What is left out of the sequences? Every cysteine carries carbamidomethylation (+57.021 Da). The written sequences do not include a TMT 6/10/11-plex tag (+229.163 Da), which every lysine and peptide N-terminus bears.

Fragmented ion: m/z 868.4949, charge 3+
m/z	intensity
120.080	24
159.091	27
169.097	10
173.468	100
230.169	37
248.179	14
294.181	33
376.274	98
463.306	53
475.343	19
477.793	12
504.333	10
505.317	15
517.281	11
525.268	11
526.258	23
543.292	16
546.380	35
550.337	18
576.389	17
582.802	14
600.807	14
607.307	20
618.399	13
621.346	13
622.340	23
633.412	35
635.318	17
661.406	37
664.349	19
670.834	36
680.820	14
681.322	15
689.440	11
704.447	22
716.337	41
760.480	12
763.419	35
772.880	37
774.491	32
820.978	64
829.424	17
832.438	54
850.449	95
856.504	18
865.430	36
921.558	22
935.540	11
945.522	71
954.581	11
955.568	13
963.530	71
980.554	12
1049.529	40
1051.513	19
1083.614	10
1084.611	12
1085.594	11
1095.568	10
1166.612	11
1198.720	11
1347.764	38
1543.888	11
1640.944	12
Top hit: SAEFVSIPPVPTDLFLDAVK
Match confidence: high, 99%
Next best: none
Modified residues: only the fixed ones | Molecular formula: C117[13C]8H197N23[15N]2O34 | Monoisotopic mass: 2602.4664 Da | Precursor mass error: -1.3 ppm | Explained intensity: 49% | Cleavages seen: 13 of 19 | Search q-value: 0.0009 | Protein: Branched-chain amino acid aminotransferase-like protein (CTHT_0055720, G0SC31) | Protein positions: 95-114 | Protein's organism: Chaetomium thermophilum | Stretches of unproven order: S1-E3, P9-V10, P11-L14
Assigned peaks:
120.080	24	Imm-F
159.091	27	unknown
169.097	10	unknown
173.468	100	unknown
230.169	37	tag ion
248.179	14	unknown
294.181	33	internal PPV
376.274	98	y1+
463.306	53	unknown
475.343	19	y2+
477.793	12	unknown
504.333	10	unknown
505.317	15	unknown
517.281	11	b3+
525.268	11	unknown
526.258	23	unknown
543.292	16	unknown
546.380	35	y3+
550.337	18	unknown
576.389	17	unknown
582.802	14	unknown
600.807	14	unknown
607.307	20	internal PPVPTD
618.399	13	unknown
621.346	13	unknown
622.340	23	unknown
633.412	35	unknown
635.318	17	unknown
661.406	37	y4+
664.349	19	b4+
670.834	36	unknown
680.820	14	unknown
681.322	15	unknown
689.440	11	unknown
704.447	22	unknown
716.337	41	unknown
760.480	12	unknown
763.419	35	b5+
772.880	37	unknown
774.491	32	y5+
820.978	64	y13++
829.424	17	unknown
832.438	54	b6-H2O+
850.449	95	b6+
856.504	18	unknown
865.430	36	unknown
921.558	22	y6+
935.540	11	a7+
945.522	71	b7-H2O+
954.581	11	unknown
955.568	13	unknown
963.530	71	b7+
980.554	12	unknown
1049.529	40	unknown
1051.513	19	unknown
1083.614	10	unknown
1084.611	12	unknown
1085.594	11	unknown
1095.568	10	unknown
1166.612	11	unknown
1198.720	11	unknown
1347.764	38	y10+
1543.888	11	y12+
1640.944	12	y13+

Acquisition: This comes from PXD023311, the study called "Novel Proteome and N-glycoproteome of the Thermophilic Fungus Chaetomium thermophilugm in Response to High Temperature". Derived from Thermochaetoides thermophila. Sample details: strain: CGMCC 3.17990; material: mycelium; medium: CCM medium; time: 3 days growth; temperature: 30, 50 and 55 °C mixed in one TMT set; fraction: 9. Enzymatic digestion was performed using trypsin. Setup: Q Exactive Plus, HCD.